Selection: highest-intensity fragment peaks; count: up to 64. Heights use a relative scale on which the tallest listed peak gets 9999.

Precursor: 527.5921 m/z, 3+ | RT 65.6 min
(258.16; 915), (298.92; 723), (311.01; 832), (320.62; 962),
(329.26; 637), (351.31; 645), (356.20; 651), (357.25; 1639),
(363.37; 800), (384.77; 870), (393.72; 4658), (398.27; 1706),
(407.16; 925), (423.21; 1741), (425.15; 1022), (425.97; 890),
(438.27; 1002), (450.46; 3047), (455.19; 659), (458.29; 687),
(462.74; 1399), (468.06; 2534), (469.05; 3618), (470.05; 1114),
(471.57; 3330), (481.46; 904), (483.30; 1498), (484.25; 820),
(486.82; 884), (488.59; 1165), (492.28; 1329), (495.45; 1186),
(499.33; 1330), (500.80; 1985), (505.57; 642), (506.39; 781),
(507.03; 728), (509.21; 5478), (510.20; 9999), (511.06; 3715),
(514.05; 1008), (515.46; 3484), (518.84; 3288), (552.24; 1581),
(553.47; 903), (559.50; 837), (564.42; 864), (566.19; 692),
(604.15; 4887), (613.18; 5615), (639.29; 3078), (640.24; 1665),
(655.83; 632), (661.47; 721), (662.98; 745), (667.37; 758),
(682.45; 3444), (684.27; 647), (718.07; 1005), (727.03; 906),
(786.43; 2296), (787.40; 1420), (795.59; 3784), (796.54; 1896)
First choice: AGEVPDILFSETM(+15.99)R (prob. 0.99)
Formula: C68H109N17O24S
Calculated mass: 1579.7552 Da
Precursor error: -0.5 ppm
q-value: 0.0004
Organism: Butyrivibrio fibrisolvens
Measured neutral mass: 1579.754 Da
Residues whose order the peaks leave open: A1-G2, D6-I7, T12-R14
Matched peaks: b3 (258.16) | a4 (329.26) | b4 (357.25) | y6++ (393.72) | b8++ (398.27) | y3 (423.21) | y7++ (450.46) | b9++ (471.57) | b10-H2O++ (506.39) | b10++ (515.46) | y4 (552.24) | y9++ (564.42) | y10++ (613.18) | y5 (639.29) | y5 iso1 (640.24) | b7 (682.45) | y12++ (727.03) | y6 (786.43) | y6 iso1 (787.40) | b8 (795.59) | b8 iso1 (796.54)

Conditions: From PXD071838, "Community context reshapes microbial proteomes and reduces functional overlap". Proteins were proteolysed with trypsin. The data were collected using CID fragmentation. MS2 resolution: low (0.5 m/z tolerance).